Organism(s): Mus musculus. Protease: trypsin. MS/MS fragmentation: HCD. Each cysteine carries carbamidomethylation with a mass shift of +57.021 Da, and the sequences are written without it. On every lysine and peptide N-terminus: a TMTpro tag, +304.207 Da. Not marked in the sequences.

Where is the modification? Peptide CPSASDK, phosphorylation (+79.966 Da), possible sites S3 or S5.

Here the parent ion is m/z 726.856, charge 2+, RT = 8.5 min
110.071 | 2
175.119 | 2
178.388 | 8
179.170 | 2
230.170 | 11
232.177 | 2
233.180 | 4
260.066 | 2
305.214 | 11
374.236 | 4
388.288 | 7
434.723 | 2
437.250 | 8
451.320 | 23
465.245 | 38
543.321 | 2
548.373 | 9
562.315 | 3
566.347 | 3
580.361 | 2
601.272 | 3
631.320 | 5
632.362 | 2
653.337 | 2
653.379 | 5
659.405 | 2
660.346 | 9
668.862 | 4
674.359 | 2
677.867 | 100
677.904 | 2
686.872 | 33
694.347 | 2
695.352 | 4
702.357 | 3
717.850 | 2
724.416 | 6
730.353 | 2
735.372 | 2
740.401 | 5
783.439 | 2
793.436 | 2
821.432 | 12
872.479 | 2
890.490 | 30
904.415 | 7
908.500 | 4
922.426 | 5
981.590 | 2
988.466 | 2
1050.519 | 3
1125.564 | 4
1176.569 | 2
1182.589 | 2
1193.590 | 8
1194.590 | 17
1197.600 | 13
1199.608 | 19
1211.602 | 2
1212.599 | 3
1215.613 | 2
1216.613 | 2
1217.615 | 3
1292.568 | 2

The modification is located at S3, i.e. CPS(ph)ASDK. Judged by y3 at 653.379 and y4 at 724.416, the fit is to S3 and not to S5.

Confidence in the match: 0.99
Explained peaks:
intact tag: 305.214
a1: 437.250
y1: 451.320
b1: 465.245
y2: 566.347
b3-H3PO4: 631.320
y3: 653.379
precursor-H3PO4 2+: 677.867
b4-H3PO4: 702.357
precursor-H2O 2+: 717.850
y4: 724.416
y5-H3PO4: 793.436
y6-H3PO4: 890.490
b6-H3PO4: 904.415
y6: 988.466